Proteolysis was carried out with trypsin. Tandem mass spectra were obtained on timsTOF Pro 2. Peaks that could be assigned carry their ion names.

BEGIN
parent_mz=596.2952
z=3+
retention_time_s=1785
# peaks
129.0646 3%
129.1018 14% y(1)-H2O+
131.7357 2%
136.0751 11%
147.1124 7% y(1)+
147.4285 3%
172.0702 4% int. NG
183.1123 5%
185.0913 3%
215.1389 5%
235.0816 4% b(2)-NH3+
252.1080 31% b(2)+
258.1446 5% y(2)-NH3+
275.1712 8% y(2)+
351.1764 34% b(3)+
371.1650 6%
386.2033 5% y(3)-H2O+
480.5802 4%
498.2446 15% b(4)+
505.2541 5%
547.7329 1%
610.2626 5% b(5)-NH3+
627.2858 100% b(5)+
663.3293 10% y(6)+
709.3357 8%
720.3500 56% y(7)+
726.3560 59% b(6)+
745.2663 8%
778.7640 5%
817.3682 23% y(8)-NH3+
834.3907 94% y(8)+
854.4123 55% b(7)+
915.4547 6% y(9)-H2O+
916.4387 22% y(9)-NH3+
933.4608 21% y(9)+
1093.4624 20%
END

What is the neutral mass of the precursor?
Take the m/z, subtract 1.00728, multiply what remains by 3, and you get 1785.864 Da.

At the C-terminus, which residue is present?
Lysine [K].

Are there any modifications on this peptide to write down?
No, nothing to report.

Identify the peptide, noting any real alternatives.
NHVFEVQVNGGTTEQK - 0.99